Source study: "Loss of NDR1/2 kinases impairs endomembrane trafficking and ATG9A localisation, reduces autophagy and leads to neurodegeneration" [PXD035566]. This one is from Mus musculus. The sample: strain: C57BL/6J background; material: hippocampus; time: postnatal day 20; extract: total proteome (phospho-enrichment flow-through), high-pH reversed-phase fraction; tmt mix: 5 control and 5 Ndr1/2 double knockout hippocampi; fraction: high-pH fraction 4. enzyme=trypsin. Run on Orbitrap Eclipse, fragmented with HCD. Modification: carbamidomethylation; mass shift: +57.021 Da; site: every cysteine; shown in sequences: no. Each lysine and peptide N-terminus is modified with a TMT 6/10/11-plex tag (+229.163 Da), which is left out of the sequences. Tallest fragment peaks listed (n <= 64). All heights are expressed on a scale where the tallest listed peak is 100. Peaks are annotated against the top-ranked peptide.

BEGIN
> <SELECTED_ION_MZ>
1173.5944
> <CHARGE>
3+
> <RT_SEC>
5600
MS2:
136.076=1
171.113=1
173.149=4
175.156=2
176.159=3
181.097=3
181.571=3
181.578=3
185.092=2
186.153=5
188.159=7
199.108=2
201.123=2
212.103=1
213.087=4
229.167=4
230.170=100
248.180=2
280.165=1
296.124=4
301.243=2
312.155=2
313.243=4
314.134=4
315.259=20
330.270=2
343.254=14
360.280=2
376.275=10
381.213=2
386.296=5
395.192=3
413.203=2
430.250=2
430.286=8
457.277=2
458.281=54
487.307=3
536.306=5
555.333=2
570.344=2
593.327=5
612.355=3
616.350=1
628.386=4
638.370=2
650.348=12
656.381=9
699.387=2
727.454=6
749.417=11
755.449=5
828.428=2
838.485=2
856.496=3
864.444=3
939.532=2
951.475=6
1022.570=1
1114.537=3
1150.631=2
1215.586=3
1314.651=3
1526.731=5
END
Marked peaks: 376.275 y1 +K, 536.306 y2 +C, 593.327 y3 +G, 650.348 y4 +G, 749.417 y5 +V, 864.444 y6 +D, 951.475 y7 +S, 1114.537 y8 +Y, 1215.586 y9 +T, 1314.651 y10 +V, 1526.731 y12 +PD, 343.254 b1 +I, 458.281 b2 +D, 555.333 b3 +P, 656.381 b4 +T, 755.449 b5 +V, 856.496 b6 +T, 638.370 b4-H2O, 838.485 b6-H2O, 939.532 b7-CH4SO, 315.259 a1, 430.286 a2, 628.386 a4, 727.454 a5, 171.113 int PT-CO, 181.097 int PT-H2O, 185.092 int DP-CO, 199.108 int PT, 201.123 int TV, 213.087 int DP, 296.124 int DPT-H2O, 312.155 int PDV, 314.134 int DPT, 413.203 int DPTV, 487.307 int EK, 570.344 int KPD, 616.350 int EEK, 699.387 int EKPD, 136.076 immonium Y, 230.170 whole tag
Proposed sequence: IDPTVTM[Oxidation]M[Oxidation]QVEEKPDVTYSDVGGCK
Confidence in the match: 0.99
Mods: oxidation on M7 and oxidation on M8
Elemental formula: C142[13C]12H251N32[15N]3O51S3
Precursor mass error: +0.4 ppm
Explained intensity: 83%
Protein: 26S proteasome regulatory subunit 7 (Psmc2, P46471)
Location: 157-181
Order not shown by the fragments: M7-K13, P14-D15